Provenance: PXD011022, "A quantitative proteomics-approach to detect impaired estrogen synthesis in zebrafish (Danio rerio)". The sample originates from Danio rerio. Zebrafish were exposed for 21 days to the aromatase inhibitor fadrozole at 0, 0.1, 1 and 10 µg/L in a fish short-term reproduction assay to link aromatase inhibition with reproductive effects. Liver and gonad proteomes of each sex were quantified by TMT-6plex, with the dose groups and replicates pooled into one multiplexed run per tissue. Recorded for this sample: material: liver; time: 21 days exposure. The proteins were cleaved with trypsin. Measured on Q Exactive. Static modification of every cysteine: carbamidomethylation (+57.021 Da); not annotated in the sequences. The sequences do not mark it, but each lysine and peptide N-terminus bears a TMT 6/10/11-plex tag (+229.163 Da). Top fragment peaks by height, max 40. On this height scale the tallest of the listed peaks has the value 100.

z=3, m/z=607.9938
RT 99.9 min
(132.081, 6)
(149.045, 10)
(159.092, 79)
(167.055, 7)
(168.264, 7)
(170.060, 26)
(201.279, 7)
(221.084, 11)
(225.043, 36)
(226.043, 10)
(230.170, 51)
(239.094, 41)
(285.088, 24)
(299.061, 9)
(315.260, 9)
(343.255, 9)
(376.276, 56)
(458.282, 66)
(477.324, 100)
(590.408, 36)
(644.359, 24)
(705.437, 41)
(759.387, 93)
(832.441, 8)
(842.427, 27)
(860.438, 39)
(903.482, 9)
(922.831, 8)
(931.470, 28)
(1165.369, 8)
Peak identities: 376.276 [y1 +K], 477.324 [y2 +T], 590.408 [y3 +I], 705.437 [y4 +D], 343.255 [b1 +L], 458.282 [b2 +D], 644.359 [b3 +W], 759.387 [b4 +D], 860.438 [b5 +T], 931.470 [b6 +A], 842.427 [b5-H2O], 315.260 [a1], 832.441 [a5], 903.482 [a6], 159.092 [Imm-W], 230.170 [whole tag]
Best candidate: LDWDTAWDITK
ID confidence: near certain, 99%
Runners-up: n/a
Modifications: only the fixed ones | Formula: C79[13C]8H130N16[15N]2O24 | Backbone bonds with an ion: 10 of 10 | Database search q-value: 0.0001 | Organism: Danio rerio | Measured neutral mass: 1820.960 Da